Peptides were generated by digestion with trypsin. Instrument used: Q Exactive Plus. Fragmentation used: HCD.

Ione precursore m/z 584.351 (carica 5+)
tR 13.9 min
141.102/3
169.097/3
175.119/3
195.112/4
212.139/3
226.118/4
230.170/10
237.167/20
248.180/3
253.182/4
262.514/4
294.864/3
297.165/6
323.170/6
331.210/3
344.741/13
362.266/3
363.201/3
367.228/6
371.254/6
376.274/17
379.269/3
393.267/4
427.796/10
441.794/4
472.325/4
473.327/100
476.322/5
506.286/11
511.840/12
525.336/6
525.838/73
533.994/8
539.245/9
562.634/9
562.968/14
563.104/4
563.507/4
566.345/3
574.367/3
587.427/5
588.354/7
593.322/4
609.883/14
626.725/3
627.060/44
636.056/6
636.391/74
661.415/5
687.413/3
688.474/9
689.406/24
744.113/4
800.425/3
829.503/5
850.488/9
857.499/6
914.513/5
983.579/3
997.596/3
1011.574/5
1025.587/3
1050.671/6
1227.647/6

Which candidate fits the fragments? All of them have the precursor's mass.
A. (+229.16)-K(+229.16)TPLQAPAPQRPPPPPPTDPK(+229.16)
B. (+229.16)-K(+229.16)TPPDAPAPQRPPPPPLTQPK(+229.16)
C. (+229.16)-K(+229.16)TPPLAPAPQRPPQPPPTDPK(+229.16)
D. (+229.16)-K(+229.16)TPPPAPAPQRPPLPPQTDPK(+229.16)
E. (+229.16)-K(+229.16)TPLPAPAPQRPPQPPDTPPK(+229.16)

It's D: (+229.16)-K(+229.16)TPPPAPAPQRPPLPPQTDPK(+229.16). b and y ions that find a matching peak: 9 for A, 9 for B, 10 for C, 21 for D and 7 for E.

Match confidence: 0.99
Assigned peaks: 141.102 is int. PA-CO; 169.097 is int. PA; 195.112 is int. PP; 226.118 is int. PQ; 230.170 is intact tag; 237.167 is y2++; 323.170 is int. PPQ; 344.741 is b2++; 363.201 is int. PPPA; 376.274 is y1; 393.267 is b3++; 441.794 is b4++; 473.327 is y2; 506.286 is y7++; 525.838 is b6++; 533.994 is b11+++; 539.245 is int. PPQTD; 566.345 is b12+++; 574.367 is b7++; 587.427 is b1; 588.354 is y3; 609.883 is b8++; 636.391 is b14+++; 688.474 is b2; 689.406 is y4; 850.488 is y13++; 914.513 is y6; 1011.574 is y7; 1050.671 is b6